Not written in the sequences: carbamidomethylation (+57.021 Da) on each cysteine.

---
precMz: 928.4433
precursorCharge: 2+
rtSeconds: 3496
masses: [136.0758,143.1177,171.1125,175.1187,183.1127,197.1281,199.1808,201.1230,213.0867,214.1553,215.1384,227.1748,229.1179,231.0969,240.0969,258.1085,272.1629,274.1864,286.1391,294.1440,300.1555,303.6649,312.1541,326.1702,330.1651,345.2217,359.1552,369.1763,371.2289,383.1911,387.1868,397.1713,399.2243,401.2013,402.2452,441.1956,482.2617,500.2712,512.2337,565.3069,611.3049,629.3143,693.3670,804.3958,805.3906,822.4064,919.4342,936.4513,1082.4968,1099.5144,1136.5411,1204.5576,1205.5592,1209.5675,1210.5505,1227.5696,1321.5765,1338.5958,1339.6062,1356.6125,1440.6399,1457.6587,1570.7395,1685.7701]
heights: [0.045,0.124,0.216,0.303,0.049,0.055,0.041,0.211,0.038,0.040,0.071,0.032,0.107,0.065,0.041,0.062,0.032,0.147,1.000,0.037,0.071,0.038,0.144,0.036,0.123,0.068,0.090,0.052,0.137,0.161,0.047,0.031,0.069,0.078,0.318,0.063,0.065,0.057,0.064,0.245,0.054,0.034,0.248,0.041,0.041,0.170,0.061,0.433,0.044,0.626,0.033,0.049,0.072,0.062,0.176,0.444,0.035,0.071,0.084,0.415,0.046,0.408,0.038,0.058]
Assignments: 136.0758 imm. Y, 143.1177 a2, 171.1125 b2, 175.1187 y1, 197.1281 internal-LT-18, 201.1230 internal-DL-28, 213.0867 internal-TE-18, 215.1384 internal-LT, 229.1179 internal-DL, 231.0969 internal-TE, 240.0969 internal-EQ-18, 258.1085 internal-EQ, 274.1864 y2, 286.1391 b3, 300.1555 internal-ADL, 312.1541 internal-DLT-18, 330.1651 internal-DLT, 345.2217 y3, 359.1552 internal-TEQ, 371.2289 a4, 399.2243 b4, 401.2013 internal-ADLT, 402.2452 y4, 482.2617 b5-18, 500.2712 b5, 565.3069 y5, 611.3049 b6-18, 629.3143 b6, 693.3670 y6, 804.3958 y7-18, 805.3906 y7-17, 822.4064 y7, 919.4342 parent-18^2, 936.4513 y8, 1082.4968 y9-17, 1099.5144 y9, 1209.5675 y10-18, 1210.5505 y10-17, 1227.5696 y10, 1338.5958 y11-18, 1339.6062 y11-18 iso1, 1356.6125 y11, 1440.6399 y12-17, 1457.6587 y12, 1570.7395 y13, 1685.7701 y14
Candidate: VADLTEQYNEQYGAVR, 99%
Calculated mass: 1854.8748 Da; Error: -1.5 ppm; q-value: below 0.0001; Order not shown by the fragments: V1-A2

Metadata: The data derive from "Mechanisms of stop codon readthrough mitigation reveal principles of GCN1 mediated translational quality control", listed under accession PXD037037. The study's record names Caenorhabditis elegans and Homo sapiens. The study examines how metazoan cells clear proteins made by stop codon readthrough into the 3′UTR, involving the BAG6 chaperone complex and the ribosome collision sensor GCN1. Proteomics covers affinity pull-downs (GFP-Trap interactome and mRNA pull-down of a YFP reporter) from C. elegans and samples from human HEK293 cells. The digesting enzyme was trypsin. Setup: Q Exactive HF, HCD.